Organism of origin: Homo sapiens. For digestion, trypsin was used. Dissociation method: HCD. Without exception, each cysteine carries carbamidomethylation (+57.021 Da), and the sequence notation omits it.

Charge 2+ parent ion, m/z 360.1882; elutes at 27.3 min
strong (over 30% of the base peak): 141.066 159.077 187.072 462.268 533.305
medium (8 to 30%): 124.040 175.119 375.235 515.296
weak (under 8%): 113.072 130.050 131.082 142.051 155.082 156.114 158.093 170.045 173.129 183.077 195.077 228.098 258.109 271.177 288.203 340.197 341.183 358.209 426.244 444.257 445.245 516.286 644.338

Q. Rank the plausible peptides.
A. GEASSLR
Match confidence: 0.99

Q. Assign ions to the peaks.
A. y5 = 533.305, a2 = 159.077, b2 = 187.072, y4 = 462.268, y1 = 175.119, y3 = 375.235, y5-H2O = 515.296, y2 = 288.203, y2-NH3 = 271.177, y1-NH3 = 158.093, y3-NH3 = 358.209, b3 = 258.109, y4-NH3 = 445.245, y4-H2O = 444.257, y6-H2O = 644.338

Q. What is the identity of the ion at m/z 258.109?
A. Peak at m/z 258.109, assigned b3: the first 3 residues (GEA), charge 1+.